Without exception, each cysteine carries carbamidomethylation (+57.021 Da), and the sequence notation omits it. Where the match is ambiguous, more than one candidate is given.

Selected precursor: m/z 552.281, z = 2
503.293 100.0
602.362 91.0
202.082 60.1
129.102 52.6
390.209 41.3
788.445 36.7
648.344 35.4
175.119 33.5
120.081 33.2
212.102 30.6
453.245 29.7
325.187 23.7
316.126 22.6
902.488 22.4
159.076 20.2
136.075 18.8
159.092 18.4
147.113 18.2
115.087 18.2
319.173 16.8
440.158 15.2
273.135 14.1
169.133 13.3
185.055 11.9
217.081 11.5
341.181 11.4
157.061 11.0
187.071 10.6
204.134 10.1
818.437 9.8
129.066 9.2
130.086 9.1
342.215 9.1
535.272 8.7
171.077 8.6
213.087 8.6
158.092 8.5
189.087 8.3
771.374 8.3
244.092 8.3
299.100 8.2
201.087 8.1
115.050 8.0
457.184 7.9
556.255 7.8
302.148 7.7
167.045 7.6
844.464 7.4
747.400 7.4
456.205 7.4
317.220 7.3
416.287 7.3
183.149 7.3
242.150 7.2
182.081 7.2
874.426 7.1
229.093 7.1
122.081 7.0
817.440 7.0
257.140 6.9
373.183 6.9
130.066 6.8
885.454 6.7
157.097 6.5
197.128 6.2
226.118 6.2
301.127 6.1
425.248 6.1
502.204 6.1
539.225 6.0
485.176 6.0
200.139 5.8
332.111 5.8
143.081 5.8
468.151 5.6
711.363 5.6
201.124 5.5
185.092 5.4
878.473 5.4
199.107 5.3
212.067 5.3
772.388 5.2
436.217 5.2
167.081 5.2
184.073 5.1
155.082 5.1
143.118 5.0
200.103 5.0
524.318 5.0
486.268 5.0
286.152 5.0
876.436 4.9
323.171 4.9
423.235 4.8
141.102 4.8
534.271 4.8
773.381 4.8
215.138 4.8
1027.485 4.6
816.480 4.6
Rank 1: SNNWVIAGSR (secure, 99%)
Modified residues: none
Molecular formula: C47H74N16O15
Calculated mass: 1102.5520 Da
Intensity explained: 40%
Bond coverage: 7 of 9
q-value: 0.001
Source protein: Penicillin amidase (Peptidase S45) (Rmet_5635, Q1LBI2)
Protein positions: 278-287
Termini: one end was not made by the enzyme
Order not fixed by the main ion series: S1-N2, G8-S9
Peak identities:
y1-NH3 158.092
immonium W 159.092
y1 175.119
b2-H2O 184.073
b2-NH3 185.055
b2 202.082
internal-IAG 242.150
b3-NH3 299.100
y3-NH3 302.148
b3 316.126
y3 319.173
y4-NH3 373.183
y4 390.209
b4-NH3 485.176
y5-NH3 486.268
b4 502.204
y5 503.293
y6 602.362
y7 788.445
y8-NH3 885.454
y8 902.488

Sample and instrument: The analysed material came from Cupriavidus metallidurans CH34. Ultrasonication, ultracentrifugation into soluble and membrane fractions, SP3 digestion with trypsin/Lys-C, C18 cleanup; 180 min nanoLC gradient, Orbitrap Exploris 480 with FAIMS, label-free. Sample conditions: medium: Tris-buffered mineral salt medium with sodium gluconate. Proteins were cut into peptides with trypsin. The fragmentation method was HCD, and the measurements were made on Orbitrap Exploris 480.